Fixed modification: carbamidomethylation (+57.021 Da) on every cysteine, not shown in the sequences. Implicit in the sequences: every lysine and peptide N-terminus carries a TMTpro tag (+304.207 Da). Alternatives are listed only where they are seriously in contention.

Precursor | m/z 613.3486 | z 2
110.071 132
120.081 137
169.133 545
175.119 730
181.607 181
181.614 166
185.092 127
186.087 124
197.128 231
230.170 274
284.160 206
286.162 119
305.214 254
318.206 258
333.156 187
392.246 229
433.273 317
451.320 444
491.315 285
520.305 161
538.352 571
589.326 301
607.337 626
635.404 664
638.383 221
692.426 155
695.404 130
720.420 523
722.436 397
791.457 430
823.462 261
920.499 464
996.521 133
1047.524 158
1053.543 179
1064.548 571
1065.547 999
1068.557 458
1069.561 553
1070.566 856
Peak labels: imm(F) at 120.081, y1 at 175.119, intact tag at 305.214, b1 at 392.246, b2 at 491.315, b3 at 638.383, b4 at 695.404, b5 at 823.462
Candidate: SVFGQVER
Reliability: 90%
PTMs: only the fixed ones
Theoretical neutral mass: 1224.6787 Da
Precursor mass error: +3.2 ppm
Intensity explained: 16%
Cleavages seen: 6 of 7
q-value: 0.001
Protein match: Non-POU domain-containing octamer-binding protein (NONO, Q15233)
Measured neutral mass: 1224.683 Da

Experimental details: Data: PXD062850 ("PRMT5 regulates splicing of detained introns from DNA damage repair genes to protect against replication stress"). The biological material was derived from Homo sapiens. Recorded for this sample: material: Merkel cell carcinoma cells. The proteins underwent trypsin digestion. MS instrument: Orbitrap Eclipse | fragmentation: HCD.